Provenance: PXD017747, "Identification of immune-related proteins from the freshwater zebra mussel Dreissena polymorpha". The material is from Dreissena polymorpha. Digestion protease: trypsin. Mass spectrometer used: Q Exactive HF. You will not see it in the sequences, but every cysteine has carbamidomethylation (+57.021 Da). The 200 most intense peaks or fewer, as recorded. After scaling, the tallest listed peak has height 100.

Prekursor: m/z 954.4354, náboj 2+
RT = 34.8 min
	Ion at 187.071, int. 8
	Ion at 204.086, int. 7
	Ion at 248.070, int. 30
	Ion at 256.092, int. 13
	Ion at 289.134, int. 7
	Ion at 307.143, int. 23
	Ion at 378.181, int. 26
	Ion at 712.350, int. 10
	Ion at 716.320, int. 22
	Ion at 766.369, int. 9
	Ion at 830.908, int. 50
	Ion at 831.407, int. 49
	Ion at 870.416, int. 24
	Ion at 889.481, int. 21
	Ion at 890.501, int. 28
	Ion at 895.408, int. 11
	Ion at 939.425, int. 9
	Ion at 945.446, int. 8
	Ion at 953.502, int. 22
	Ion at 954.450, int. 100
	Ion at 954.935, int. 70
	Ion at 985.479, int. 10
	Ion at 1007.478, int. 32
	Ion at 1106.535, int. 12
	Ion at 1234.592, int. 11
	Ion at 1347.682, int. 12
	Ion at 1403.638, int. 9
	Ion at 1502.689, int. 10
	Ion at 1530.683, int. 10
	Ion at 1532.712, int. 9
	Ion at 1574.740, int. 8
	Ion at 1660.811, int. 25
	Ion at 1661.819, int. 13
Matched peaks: -
Best candidate: unknown